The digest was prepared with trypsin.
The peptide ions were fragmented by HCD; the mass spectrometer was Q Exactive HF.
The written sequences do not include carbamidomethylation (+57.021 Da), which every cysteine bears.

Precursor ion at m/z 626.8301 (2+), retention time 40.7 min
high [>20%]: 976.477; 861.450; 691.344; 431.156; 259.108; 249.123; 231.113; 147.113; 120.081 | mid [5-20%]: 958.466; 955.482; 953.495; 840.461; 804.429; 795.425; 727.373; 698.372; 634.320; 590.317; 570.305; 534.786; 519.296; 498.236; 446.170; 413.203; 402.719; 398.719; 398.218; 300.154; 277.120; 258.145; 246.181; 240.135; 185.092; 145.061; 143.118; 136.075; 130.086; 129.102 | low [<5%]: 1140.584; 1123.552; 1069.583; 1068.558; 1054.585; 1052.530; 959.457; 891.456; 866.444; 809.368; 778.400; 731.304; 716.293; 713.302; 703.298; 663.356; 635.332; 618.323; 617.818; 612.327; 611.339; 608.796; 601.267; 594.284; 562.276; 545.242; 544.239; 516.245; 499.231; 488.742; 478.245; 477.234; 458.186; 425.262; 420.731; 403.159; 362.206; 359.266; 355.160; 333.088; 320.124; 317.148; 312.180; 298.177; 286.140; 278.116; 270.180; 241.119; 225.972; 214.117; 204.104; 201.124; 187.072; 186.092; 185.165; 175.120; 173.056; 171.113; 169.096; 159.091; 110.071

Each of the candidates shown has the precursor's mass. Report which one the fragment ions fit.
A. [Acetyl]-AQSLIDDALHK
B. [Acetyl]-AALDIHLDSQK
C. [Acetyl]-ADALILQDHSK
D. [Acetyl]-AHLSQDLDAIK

B, peptide [Acetyl]-AALDIHLDSQK. The number of matched b and y ions is 2 for A, 17 for B, 6 for C and 2 for D.

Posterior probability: 0.99
Marked peaks:
147.113: y1
955.482: y8
727.373: y6
129.102: y1-H2O
130.086: y1-NH3
185.092: b2
534.786: y9^2+
840.461: y7
258.145: y2-NH3
590.317: y5
413.203: b4
570.305: y10^2+
477.234: y4
891.456: b8
362.206: y3
420.731: y7^2+
663.356: b6
298.177: b3
110.071: H immonium
1068.558: y9
270.180: a3
478.245: y8^2+
618.323: prec-NH3^2+
617.818: prec-H2O^2+